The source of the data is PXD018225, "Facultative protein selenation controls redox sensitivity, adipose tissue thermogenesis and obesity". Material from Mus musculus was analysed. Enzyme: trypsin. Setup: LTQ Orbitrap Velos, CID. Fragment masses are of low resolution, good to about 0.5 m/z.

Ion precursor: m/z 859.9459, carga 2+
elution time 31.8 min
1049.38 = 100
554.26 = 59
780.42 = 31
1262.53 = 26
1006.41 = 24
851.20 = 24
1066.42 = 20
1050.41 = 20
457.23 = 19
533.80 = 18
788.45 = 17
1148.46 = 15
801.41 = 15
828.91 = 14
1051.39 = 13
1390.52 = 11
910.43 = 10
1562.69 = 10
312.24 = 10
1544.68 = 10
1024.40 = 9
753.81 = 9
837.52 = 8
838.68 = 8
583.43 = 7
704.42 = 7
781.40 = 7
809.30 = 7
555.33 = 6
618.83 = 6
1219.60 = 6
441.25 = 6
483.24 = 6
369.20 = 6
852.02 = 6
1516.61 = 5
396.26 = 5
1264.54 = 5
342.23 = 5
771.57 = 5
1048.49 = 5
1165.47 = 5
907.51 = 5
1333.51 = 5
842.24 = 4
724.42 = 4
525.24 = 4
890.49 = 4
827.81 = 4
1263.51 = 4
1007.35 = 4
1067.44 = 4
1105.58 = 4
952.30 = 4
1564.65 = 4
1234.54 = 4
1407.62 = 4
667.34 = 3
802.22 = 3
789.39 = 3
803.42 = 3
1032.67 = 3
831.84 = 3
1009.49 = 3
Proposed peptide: [Acetyl]-AVVGNAVPC[Nethylmaleimide]GARPGGAR (confidence 99%)
Monoisotopic mass: 1717.8682 Da | Error: +5.2 ppm | Bond coverage: 8 of 16 | Species: Mus musculus | Neutral mass: 1717.877 Da
Peak annotations:
m/z 312.24: b3
m/z 342.23: y4-H2O
m/z 369.20: b4
m/z 457.23: y5
m/z 483.24: b5
m/z 533.80: y10²⁺
m/z 554.26: b6
m/z 555.33: b6+i
m/z 583.43: y11²⁺
m/z 618.83: y12²⁺
m/z 667.34: y7-NH3
m/z 704.42: y14²⁺
m/z 724.42: y8-NH3
m/z 753.81: y15²⁺
m/z 851.20: precursor-H2O²⁺
m/z 952.30: y9-NH3
m/z 1048.49: y10-H2O
m/z 1049.38: y10-NH3
m/z 1050.41: y10-NH3+i
m/z 1066.42: y10
m/z 1067.44: y10+i
m/z 1148.46: y11-NH3
m/z 1165.47: y11
m/z 1219.60: y12-NH3
m/z 1262.53: b12
m/z 1263.51: b12+i
m/z 1333.51: y13-NH3
m/z 1390.52: y14-NH3
m/z 1407.62: y14
m/z 1544.68: b16